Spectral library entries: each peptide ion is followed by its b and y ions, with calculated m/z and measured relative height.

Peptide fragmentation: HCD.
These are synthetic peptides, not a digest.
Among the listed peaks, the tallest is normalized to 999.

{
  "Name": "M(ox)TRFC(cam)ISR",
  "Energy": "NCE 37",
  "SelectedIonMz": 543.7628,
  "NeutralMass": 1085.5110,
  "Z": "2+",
  "peaks": [[175.119, 999, "y1"], [249.090, 34, "b2"], [262.151, 184, "y2"], [341.671, 16, "y5²⁺"], [375.235, 140, "y3"], [405.191, 20, "b3"], [419.721, 234, "y6²⁺"], [470.245, 467, "y7²⁺"], [535.266, 428, "y4"], [682.334, 775, "y5"], [712.291, 124, "b5"], [825.375, 21, "b6"], [912.407, 32, "b7"]]
}

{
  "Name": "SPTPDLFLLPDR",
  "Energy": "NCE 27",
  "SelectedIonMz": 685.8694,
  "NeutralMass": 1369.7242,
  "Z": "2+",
  "peaks": [[175.119, 75, "y1"], [185.092, 219, "b2"], [286.140, 246, "b3"], [387.199, 289, "y3"], [498.219, 19, "b5"], [500.283, 196, "y4"], [543.303, 368, "y9²⁺"], [593.827, 226, "y10²⁺"], [611.304, 45, "b6"], [613.367, 202, "y5"], [642.353, 76, "y11²⁺"], [758.372, 28, "b7"], [760.435, 288, "y6"], [871.456, 39, "b8"], [873.519, 190, "y7"], [984.540, 61, "b9"], [988.546, 96, "y8"], [1085.599, 999, "y9"], [1186.647, 189, "y10"], [1196.620, 17, "b11"]]
}

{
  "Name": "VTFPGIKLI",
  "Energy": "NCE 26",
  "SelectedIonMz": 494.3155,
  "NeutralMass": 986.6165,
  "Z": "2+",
  "peaks": [[132.102, 40, "y1"], [201.123, 234, "b2"], [245.186, 26, "y2"], [320.723, 317, "y6²⁺"], [348.192, 11, "b3"], [372.226, 3, "b7²⁺"], [373.281, 73, "y3"], [394.257, 484, "y7²⁺"], [428.768, 7, "b8²⁺"], [444.781, 5, "y8²⁺"], [445.245, 3, "b4"], [486.365, 12, "y4"], [502.266, 4, "b5"], [615.350, 18, "b6"], [640.439, 999, "y6"], [743.445, 12, "b7"], [787.508, 313, "y7"], [856.529, 37, "b8"], [888.555, 81, "y8"]]
}

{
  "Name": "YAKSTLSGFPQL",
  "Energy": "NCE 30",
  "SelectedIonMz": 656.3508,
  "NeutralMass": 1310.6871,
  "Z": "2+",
  "peaks": [[132.102, 33, "y1"], [235.108, 27, "b2"], [260.160, 105, "y2"], [357.213, 999, "y3"], [363.203, 21, "b3"], [376.203, 6, "b7²⁺"], [404.714, 7, "b8²⁺"], [450.235, 29, "b4"], [478.248, 14, "b9²⁺"], [504.282, 34, "y4"], [526.774, 13, "b10²⁺"], [551.282, 29, "b5"], [561.303, 4, "y5"], [590.803, 5, "b11²⁺"], [648.335, 14, "y6"], [664.366, 67, "b6"], [751.398, 43, "b7"], [761.419, 10, "y7"], [808.420, 94, "b8"], [949.499, 3, "y9"], [955.488, 439, "b9"], [1052.541, 16, "b10"], [1077.594, 18, "y10"], [1148.631, 9, "y11"], [1180.600, 29, "b11"]]
}

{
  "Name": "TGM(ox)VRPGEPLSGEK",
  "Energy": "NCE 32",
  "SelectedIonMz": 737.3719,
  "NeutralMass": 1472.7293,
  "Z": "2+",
  "peaks": [[147.113, 740, "y1"], [276.155, 229, "y2"], [306.112, 88, "b3"], [333.177, 679, "y3"], [420.209, 851, "y4"], [471.229, 193, "b9²⁺"], [533.293, 122, "y5"], [561.281, 289, "b5"], [584.820, 119, "y11²⁺"], [599.798, 85, "b12²⁺"], [630.346, 999, "y6"], [658.334, 118, "b6"], [658.337, 118, "y12²⁺"], [664.319, 84, "b13²⁺"], [686.848, 87, "y13²⁺"], [715.356, 200, "b7"], [816.410, 123, "y8"], [844.398, 827, "b8"], [913.463, 668, "y9"], [1054.535, 291, "b10"], [1141.567, 188, "b11"], [1198.589, 195, "b12"], [1327.631, 404, "b13"]]
}